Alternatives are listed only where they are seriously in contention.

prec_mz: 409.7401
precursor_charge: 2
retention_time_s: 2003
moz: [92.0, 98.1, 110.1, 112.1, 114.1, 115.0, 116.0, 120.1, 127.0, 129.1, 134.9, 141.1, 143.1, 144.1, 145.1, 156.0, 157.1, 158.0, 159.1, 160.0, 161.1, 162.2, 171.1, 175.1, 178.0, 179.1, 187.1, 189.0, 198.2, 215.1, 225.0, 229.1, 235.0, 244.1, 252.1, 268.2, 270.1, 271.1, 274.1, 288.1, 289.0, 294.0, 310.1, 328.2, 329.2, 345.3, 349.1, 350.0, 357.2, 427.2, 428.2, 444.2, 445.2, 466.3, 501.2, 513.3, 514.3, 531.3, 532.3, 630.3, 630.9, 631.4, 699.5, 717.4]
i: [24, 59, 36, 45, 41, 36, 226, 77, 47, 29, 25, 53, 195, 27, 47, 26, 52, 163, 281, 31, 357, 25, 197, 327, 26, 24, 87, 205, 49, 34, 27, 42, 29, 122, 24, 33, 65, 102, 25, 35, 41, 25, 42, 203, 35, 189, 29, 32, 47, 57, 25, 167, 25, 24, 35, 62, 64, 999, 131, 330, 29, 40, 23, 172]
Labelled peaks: 175.1: y1 +R, 345.3: y3 +GL, 444.2: y4 +V, 531.3: y5 +S, 630.3: y6 +V, 717.4: y7 +S, 189.0: b2 +TS, 158.0: y1-NH3, 328.2: y3-NH3, 699.5: y7-H2O, 171.1: b2-H2O, 357.2: b4-H2O, 161.1: a2, 271.1: y2-NH3 or b3-NH3, 445.2: y4 isotope, 532.3: y5 isotope
ID: TSVSVGLR - 99%
PTMs: none
Molecular formula: C34H63N11O12
Monoisotopic mass: 817.4658 Da
Precursor error: -0.1 ppm
Cleavages seen: 6 of 7
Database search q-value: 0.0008
Residues whose order the peaks leave open: G6-L7

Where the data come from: The protein sample was treated with trypsin for digestion. MS2 fragmentation method: HCD. Fragments were measured at unit resolution, so match them within 0.5 m/z.